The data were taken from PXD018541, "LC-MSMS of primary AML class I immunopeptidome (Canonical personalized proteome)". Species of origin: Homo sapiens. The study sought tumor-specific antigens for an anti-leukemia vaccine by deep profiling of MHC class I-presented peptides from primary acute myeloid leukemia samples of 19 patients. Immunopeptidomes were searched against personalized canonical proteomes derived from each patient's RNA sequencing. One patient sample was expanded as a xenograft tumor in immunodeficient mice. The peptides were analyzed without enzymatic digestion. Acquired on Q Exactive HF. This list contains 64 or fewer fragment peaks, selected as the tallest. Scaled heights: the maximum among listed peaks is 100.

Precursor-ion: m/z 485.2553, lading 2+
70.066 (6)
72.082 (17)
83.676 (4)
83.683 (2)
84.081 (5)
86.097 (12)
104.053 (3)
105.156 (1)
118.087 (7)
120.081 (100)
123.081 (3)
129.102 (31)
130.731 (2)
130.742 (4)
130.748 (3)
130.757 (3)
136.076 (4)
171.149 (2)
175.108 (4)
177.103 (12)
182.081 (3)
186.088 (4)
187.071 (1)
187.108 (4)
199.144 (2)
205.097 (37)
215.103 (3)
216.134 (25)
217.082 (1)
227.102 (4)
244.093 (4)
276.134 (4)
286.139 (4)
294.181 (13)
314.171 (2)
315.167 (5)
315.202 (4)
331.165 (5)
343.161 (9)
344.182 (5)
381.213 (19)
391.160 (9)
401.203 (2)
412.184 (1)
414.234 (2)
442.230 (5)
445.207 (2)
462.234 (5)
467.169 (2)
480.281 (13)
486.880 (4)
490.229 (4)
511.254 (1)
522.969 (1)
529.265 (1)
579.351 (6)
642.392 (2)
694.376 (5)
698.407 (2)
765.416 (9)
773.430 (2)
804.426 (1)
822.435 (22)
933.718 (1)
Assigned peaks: 294.181 [y2]; 381.213 [y3]; 480.281 [y4]; 579.351 [y5]; 694.376 [y6]; 765.416 [y7]; 822.435 [y8]; 205.097 [b2]; 276.134 [b3]; 391.160 [b4]; 490.229 [b5]; 804.426 [b8]; 177.103 [a2]; 462.234 [a5]; 171.149 [int VV-CO]; 187.071 [int AD]; 187.108 [int VS]; 199.144 [int VV]; 215.103 [int DV]; 216.134 [int SK]; 244.093 [int GAD]; 286.139 [int ADV]; 314.171 [int DVV]; 315.202 [int VSK]; 343.161 [int GADV]; 401.203 [int DVVS]; 72.082 [Imm-V]; 84.081 [Imm-K-NH3]; 120.081 [Imm-F]
Rank 1: FGADVVSKF 99%
Mods: none | Error: -0.7 ppm | Cleavages seen: 8 of 8 | Protein match: Serine/threonine-protein phosphatase PP1-beta catalytic subunit (PPP1CB, P62140) | Location: 226-234 | Organism: Homo sapiens | Measured neutral mass: 968.496 Da | Residues the ladder does not order: none